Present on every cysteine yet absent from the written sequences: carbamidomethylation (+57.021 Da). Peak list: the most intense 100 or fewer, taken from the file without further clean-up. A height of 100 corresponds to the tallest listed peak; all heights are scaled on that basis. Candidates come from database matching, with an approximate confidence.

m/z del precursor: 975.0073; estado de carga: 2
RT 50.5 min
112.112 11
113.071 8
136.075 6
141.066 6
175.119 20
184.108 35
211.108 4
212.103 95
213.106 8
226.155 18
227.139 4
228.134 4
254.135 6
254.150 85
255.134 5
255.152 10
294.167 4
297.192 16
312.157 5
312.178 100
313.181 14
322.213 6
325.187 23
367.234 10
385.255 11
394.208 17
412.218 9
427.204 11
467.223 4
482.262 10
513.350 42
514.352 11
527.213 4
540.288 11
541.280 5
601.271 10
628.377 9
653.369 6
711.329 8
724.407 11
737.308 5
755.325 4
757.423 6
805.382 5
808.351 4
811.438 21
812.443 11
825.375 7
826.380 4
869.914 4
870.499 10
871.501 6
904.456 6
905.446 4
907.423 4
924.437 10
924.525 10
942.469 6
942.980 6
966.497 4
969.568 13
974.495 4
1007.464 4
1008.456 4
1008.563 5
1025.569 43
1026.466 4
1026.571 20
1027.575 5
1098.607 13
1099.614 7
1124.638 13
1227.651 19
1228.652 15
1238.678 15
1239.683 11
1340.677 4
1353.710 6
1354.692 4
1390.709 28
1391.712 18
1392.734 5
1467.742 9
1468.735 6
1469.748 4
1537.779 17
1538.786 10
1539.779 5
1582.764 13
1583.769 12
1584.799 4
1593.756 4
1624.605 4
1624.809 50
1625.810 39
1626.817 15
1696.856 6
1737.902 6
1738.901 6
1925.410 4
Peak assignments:
175.119: y1
312.178: y2
427.204: y3
540.288: y4
653.369: y5
724.407: y6
811.438: y7
924.525: y8
1025.569: y9
1124.638: y10
1238.678: y11
1353.710: y12
1467.742: y13
1582.764: y14
905.446: y16(2+)
254.150: b2
367.234: b3
482.262: b4
711.329: b6
825.375: b7
924.437: b8
294.167: y2-H2O
808.351: b7-NH3
907.423: b8-NH3
1007.464: b9-H2O
112.112: a1
226.155: a2
966.497: precursor-NH3(2+)
228.134: int NI
255.152: b2+i
313.181: y2+i
812.443: y7+i
826.380: b7+i
1026.571: y9+i
1027.575: y9+2i
1239.683: y11+i
1468.735: y13+i
1469.748: y13+2i
1583.769: y14+i
Sequences that fit: {"[Delta:H(2)C(2)]-INIDNDNVTLSAIIDHR": 0.80, "something unlisted": 0.20}
Neutral mass: 1948.000 Da

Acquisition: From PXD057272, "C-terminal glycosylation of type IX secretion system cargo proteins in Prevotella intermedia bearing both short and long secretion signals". Taxonomy: Prevotella intermedia ATCC 25611 = DSM 20706. Conditions of this sample: strain: ATCC 25611; medium: brain-heart infusion and tryptic soy broth with hemin, vitamin K and cysteine; time: 24 h growth. Proteolysis was carried out with trypsin. Spectra were acquired on Orbitrap Fusion Lumos.